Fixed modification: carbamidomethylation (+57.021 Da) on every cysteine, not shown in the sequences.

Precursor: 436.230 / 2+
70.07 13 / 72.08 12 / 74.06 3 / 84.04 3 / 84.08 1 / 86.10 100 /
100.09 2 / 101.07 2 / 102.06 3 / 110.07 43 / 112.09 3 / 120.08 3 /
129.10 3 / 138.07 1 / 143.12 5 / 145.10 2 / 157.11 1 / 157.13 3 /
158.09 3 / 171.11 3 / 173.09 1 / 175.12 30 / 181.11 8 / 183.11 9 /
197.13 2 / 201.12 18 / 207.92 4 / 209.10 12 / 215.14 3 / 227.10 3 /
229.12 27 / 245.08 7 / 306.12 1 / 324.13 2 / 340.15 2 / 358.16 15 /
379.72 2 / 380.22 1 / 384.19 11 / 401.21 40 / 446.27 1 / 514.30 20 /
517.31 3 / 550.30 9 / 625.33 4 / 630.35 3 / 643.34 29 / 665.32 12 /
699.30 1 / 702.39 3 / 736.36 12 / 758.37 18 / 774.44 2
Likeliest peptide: LDELPER
Match confidence: very strong
Formula: C37H62N10O14
Theoretical neutral mass: 870.4447 Da
Matched intensity: 67%
Cleavages seen: 5 of 6
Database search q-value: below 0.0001
From protein: Mycothione reductase (RAM_10420, A0A9R0U7E3)
Order taken from the database: P5-E6
Peak annotations: imm. L/I = 86.10, y3 = 401.21, y1 = 175.12, y5 = 643.34, b2 = 229.12, y4 = 514.30, a2 = 201.12, y6 = 758.37, b3 = 358.16, imm. P = 70.07, y3-NH3 = 384.19, internal DE = 245.08, y5-H2O = 625.33, internal PE = 227.10, imm. R-NH3 = 112.09, imm. E = 102.06, y1-NH3 = 158.09, imm. E-H2O = 84.04, b3-H2O = 340.15, y1-H2O = 157.11
Likely interfering peptide: HADLFDR (2+, m/z 437.21): b2 = 209.10, b3 = 324.13, y4 = 550.30, y5 = 665.32, y6 = 736.36

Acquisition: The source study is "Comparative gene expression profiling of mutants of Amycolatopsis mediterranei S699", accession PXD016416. Organism(s): Amycolatopsis mediterranei S699. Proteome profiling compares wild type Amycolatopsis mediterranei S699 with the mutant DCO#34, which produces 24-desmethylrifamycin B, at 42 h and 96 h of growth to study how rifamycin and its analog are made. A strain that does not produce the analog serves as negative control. Sample details: material: cells. Proteins were cut into peptides with trypsin. Note that the instrument was Q Exactive.